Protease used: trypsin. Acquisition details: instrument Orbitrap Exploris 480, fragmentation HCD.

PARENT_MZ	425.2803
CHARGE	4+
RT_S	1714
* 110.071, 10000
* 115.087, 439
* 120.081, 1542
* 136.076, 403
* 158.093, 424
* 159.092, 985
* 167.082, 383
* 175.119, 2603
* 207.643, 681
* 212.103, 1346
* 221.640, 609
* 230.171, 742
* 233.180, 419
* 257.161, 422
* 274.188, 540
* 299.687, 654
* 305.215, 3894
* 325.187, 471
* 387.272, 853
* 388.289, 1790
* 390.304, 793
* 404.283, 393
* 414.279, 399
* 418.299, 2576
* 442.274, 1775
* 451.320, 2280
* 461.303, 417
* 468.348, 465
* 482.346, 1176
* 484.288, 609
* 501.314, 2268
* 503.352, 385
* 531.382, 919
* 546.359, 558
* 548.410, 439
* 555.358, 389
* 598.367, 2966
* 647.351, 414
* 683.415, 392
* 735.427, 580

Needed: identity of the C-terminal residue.
Arginine, R.

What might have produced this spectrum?
[TMTpro]-LLK[TMTpro]HPNIVR
Confidence: secure

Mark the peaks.
110.071 imm. H, 158.093 y1-NH3, 175.119 y1, 212.103 PN internal, 257.161 y2-NH3, 274.188 y2, 299.687 y5^2, 305.215 whole tag, 325.187 PNI internal, 387.272 y3, 390.304 a1, 418.299 b1, 482.346 b3^2, 484.288 y4-NH3, 501.314 y4, 531.382 b2, 598.367 y5, 735.427 y6

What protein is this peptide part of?
Calcium/calmodulin-dependent protein kinase type II subunit delta (CAMK2D, Q13557), residues 67 to 75 (other genes whose proteins hold it: 2).

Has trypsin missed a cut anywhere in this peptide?
After K3; 1 in total.